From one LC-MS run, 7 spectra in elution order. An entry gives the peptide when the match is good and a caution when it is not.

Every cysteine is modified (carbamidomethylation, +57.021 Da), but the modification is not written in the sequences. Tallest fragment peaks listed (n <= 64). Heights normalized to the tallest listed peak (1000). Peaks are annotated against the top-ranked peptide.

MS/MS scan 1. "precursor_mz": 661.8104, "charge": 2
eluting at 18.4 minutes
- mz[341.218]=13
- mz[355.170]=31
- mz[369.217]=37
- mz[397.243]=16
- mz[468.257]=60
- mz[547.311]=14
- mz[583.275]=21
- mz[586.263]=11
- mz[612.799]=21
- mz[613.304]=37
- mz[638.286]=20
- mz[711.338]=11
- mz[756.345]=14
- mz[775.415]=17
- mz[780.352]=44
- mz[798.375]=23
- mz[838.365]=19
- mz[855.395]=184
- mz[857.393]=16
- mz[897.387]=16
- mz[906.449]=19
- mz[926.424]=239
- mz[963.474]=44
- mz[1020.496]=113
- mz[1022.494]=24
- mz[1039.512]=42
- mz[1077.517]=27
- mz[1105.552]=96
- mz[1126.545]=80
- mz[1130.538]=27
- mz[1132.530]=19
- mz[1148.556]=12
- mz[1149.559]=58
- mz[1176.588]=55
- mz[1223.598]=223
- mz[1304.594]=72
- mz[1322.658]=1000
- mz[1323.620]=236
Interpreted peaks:
| m/z | ion |
|---|---|
| 1020.496 | y10+ |
| 963.474 | y9+ |
| 1130.538 | y11-H2O+ |
| 906.449 | y8+ |
| 775.415 | y7+ |
| 547.311 | y5+ |
| 1148.556 | y11+ |
Best hit: SSQGGMDIETVAK
Match confidence: highly likely
Molecular formula: C53H91N15O22S; Bonds covered: 6 of 12; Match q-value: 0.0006; Organism: Periconia digitata

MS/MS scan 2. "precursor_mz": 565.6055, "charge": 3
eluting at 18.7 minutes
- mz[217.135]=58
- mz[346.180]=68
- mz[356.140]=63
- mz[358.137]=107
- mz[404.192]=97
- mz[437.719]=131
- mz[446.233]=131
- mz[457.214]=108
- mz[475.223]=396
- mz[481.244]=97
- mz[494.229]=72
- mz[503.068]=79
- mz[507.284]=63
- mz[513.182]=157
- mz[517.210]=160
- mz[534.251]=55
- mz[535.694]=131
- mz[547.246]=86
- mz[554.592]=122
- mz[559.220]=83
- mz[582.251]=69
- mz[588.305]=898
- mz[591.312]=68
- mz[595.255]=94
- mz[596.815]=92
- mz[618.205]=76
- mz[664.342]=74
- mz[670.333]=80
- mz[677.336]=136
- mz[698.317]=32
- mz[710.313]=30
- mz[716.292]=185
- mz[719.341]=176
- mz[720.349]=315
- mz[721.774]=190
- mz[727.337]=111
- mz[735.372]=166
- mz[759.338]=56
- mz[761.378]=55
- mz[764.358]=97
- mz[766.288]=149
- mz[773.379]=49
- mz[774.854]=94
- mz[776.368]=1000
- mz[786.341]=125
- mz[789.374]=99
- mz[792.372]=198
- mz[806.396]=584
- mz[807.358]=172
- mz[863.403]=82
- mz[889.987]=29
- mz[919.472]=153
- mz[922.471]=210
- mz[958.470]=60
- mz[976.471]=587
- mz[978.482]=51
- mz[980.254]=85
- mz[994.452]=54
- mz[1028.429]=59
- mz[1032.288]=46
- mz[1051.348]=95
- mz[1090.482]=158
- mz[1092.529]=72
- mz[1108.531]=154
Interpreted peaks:
| m/z | ion |
|---|---|
| 776.368 | y7+ |
| 588.305 | y5+ |
| 976.471 | b10+ |
| 475.223 | y4+ |
| 719.341 | y6+ |
| 1090.482 | b11-NH3+ |
| 919.472 | b9+ |
| 727.337 | y13++ |
| 457.214 | y4-H2O+ |
| 346.180 | y3+ |
| 958.470 | b10-H2O+ |
| 759.338 | y7-NH3+ |
Best hit: LAGPHESNIGMLENGR
Match confidence: highly likely
Molecular formula: C70H115N23O24S; Bonds covered: 6 of 15; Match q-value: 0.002; Organism: Periconia digitata

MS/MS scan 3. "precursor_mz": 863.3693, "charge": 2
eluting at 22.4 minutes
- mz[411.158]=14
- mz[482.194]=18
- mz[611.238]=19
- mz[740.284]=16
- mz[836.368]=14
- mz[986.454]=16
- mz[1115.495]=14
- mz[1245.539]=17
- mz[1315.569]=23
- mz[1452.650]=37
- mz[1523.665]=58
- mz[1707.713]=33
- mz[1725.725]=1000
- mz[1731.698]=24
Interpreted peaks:
| m/z | ion |
|---|---|
| 1725.725 | precursor+ |
| 1523.665 | y13+ |
| 1452.650 | y12+ |
| 1315.569 | y11+ |
| 611.238 | b6+ |
| 482.194 | b5+ |
| 986.454 | y8+ |
| 740.284 | b7+ |
| 411.158 | b4+ |
| 1115.495 | y9+ |
Best hit: SDAHAEETFEEFSAR
Match confidence: highly likely
Molecular formula: C73H104N20O29; Bonds covered: 6 of 14; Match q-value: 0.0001; Organism: Periconia digitata

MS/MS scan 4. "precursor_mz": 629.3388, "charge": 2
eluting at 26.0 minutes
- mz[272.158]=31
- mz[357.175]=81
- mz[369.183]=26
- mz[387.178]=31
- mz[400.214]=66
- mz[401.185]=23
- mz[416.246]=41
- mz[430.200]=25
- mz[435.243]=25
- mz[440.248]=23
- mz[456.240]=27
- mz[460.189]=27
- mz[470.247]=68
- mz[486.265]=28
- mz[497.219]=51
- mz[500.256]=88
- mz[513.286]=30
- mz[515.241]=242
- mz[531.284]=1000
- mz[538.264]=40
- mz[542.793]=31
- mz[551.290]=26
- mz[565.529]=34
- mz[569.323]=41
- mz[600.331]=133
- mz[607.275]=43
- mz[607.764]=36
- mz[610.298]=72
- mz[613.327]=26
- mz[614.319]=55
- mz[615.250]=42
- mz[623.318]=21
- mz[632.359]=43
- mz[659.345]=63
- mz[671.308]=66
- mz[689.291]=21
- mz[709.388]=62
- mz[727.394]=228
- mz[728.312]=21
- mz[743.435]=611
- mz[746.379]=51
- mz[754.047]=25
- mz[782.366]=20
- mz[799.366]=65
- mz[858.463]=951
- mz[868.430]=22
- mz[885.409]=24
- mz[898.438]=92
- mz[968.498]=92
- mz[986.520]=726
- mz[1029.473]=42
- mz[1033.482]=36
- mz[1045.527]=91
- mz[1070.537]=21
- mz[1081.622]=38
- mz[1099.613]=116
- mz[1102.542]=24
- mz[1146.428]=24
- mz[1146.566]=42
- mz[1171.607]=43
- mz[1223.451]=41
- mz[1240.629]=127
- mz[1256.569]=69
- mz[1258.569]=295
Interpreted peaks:
| m/z | ion |
|---|---|
| 531.284 | y5+ |
| 858.463 | y8+ |
| 986.520 | y9+ |
| 743.435 | y7+ |
| 515.241 | b5+ |
| 727.394 | b7+ |
| 1099.613 | y10+ |
| 968.498 | y9-H2O+ |
| 357.175 | internal LQD |
| 400.214 | b4+ |
| 709.388 | b7-H2O+ |
| 272.158 | b3+ |
| 456.240 | internal QDIV |
| 613.327 | y6-NH3+ |
Best hit: SALQDIVPASTR
Match confidence: highly likely
Molecular formula: C53H92N16O19; Bonds covered: 5 of 11; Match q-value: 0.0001; Organism: Periconia digitata

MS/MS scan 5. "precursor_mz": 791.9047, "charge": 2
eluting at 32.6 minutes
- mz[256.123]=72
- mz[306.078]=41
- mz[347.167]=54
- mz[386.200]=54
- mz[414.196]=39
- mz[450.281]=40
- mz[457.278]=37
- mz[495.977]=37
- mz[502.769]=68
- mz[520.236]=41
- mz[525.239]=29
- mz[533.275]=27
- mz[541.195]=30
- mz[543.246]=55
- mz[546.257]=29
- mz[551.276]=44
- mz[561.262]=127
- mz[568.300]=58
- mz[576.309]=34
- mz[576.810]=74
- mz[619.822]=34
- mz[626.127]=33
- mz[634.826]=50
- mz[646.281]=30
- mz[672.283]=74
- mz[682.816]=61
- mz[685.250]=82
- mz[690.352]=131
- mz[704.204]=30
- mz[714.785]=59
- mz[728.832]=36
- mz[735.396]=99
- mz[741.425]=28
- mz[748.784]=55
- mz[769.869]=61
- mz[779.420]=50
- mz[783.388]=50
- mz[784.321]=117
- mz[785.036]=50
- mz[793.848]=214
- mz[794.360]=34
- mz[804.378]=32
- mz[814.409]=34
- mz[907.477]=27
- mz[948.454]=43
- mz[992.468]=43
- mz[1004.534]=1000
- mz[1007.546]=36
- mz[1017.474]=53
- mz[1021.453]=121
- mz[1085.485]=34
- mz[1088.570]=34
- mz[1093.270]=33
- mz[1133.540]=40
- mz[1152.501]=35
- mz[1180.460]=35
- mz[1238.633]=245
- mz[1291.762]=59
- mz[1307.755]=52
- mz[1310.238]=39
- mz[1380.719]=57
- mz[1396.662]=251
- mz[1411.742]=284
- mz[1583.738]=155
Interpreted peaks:
| m/z | ion |
|---|---|
| 1004.534 | y9+ |
| 1238.633 | y11+ |
| 690.352 | y13-NH3++ |
| 561.262 | b6-H2O+ |
| 256.123 | b3-H2O+ |
| 502.769 | y9++ |
| 783.388 | precursor-NH3++ |
| 779.420 | y7+ |
| 1133.540 | b11+ |
| 414.196 | b5-H2O+ |
| 619.822 | y11++ |
| 576.309 | y10++ |
| 804.378 | b8+ |
| 907.477 | y8+ |
Best hit: SVSASFPQSEIFGVK
Match confidence: highly likely
Molecular formula: C72H111N17O23; Bonds covered: 6 of 14; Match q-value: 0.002; Organism: Periconia digitata

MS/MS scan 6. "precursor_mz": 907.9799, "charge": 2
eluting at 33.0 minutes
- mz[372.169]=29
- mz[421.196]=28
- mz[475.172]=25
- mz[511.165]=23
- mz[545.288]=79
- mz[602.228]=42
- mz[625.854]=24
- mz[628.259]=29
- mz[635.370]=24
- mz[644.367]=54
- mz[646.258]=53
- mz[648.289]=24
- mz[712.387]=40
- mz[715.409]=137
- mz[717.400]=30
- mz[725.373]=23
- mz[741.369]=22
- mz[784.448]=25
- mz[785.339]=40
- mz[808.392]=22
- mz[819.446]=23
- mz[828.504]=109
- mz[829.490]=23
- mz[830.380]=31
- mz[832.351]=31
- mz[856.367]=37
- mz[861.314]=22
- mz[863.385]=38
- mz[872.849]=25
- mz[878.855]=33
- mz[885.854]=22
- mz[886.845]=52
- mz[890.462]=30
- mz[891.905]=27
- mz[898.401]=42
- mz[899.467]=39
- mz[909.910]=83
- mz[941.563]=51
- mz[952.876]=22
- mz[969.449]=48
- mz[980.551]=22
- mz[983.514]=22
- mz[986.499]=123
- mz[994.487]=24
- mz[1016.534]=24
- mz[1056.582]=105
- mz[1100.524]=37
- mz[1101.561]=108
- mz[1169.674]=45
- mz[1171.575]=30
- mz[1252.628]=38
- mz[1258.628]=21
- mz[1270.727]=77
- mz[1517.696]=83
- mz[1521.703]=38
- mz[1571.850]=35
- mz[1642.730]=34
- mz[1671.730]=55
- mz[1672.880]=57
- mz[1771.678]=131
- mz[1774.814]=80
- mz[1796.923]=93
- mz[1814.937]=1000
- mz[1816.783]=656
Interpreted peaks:
| m/z | ion |
|---|---|
| 1814.937 | precursor+ |
| 715.409 | y7+ |
| 828.504 | y8+ |
| 1056.582 | y10+ |
| 1270.727 | y12+ |
| 1672.880 | y16+ |
| 644.367 | y6+ |
| 646.258 | b7+ |
| 941.563 | y9+ |
| 969.449 | b10-H2O+ |
| 1169.674 | y11+ |
| 899.467 | precursor-NH3++ |
| 1252.628 | b13-H2O+ |
| 1100.524 | b11+ |
| 856.367 | b9-H2O+ |
| 1171.575 | b12+ |
| 628.259 | b7-H2O+ |
Best hit: AADGTETLDLIAVQAAQK
Match confidence: highly likely
Molecular formula: C77H131N21O29; Bonds covered: 8 of 17; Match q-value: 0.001; Organism: Periconia digitata

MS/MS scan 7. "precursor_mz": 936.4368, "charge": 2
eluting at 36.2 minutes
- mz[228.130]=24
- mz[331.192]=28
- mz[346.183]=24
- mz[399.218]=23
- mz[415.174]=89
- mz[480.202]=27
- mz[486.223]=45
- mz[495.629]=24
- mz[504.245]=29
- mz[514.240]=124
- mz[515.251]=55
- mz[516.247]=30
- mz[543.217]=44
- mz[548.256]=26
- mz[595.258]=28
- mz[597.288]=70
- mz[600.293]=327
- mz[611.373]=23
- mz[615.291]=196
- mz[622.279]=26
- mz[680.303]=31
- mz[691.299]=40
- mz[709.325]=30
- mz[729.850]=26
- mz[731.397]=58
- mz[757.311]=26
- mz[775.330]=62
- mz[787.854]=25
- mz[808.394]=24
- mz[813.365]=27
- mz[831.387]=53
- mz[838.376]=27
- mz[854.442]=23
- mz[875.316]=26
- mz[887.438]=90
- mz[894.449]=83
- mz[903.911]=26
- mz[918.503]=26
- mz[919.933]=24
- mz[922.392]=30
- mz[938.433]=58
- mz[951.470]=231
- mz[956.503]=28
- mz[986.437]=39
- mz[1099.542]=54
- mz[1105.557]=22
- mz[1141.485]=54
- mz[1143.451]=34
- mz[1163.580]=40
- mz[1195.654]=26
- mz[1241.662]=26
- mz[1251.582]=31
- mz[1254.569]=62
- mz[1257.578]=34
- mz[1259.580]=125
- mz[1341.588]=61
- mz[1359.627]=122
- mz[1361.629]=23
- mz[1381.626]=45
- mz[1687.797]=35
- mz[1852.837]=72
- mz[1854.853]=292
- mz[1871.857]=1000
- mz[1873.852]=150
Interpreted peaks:
| m/z | ion |
|---|---|
| 1871.857 | precursor+ |
| 600.293 | y6+ |
| 887.438 | y9+ |
| 1254.569 | b11-H2O+ |
| 1141.485 | b10-H2O+ |
| 486.223 | y5-NH3+ |
| 691.299 | b6-H2O+ |
| 1163.580 | y11+ |
| 709.325 | b6+ |
| 331.192 | y3+ |
| 838.376 | b7+ |
| 622.279 | b5+ |
| 346.183 | b3+ |
| 1361.629 | y13-H2O+ |
Best hit: MLTFESEFSSLPGDPSK
Match confidence: about even

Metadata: The analysed material came from Periconia digitata. Conditions of this sample: strain: Y3 (CNCM I-4278); material: mycelium. Protein cleavage by trypsin. The spectra were recorded on timsTOF Pro.